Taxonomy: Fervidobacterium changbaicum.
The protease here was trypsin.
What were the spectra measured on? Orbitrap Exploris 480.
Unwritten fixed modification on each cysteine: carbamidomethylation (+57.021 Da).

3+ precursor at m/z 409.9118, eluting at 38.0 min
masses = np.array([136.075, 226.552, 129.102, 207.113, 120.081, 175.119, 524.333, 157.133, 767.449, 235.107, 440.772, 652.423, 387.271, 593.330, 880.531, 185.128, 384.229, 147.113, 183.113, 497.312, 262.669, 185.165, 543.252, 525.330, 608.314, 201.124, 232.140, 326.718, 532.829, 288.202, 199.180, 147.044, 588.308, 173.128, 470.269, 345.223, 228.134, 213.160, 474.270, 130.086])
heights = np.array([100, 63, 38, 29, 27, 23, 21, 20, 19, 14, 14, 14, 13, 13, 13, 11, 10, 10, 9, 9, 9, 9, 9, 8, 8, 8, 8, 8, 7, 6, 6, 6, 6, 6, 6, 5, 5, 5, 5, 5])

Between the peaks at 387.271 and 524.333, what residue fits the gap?
The gap is 137.062, which matches histidine (H), residue mass 137.059.

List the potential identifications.
YAILDKHVLR
Confidence: confident, 99%

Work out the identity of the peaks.
136.075 -> immonium Y; 157.133 -> internal AI-CO; 175.119 -> y1; 185.128 -> internal AI; 185.165 -> internal VL-CO; 207.113 -> a2; 213.160 -> internal VL; 235.107 -> b2; 262.669 -> y4^2+; 288.202 -> y2; 326.718 -> y5^2+; 384.229 -> y6^2+; 387.271 -> y3; 440.772 -> y7^2+; 497.312 -> y8^2+; 524.333 -> y4; 532.829 -> y9^2+; 652.423 -> y5; 767.449 -> y6; 880.531 -> y7

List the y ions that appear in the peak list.
y1, y2, y3, y4, y5, y6, y7, y8 and y9.

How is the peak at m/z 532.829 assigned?
The peak at m/z 532.829 comes from y9^2+, that is, the last 9 residues (AILDKHVLR), charge 2+.

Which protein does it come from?
8-oxoguanine DNA glycosylase/AP lyase (ogg, A0ABX5QQJ2), residues 143 to 152.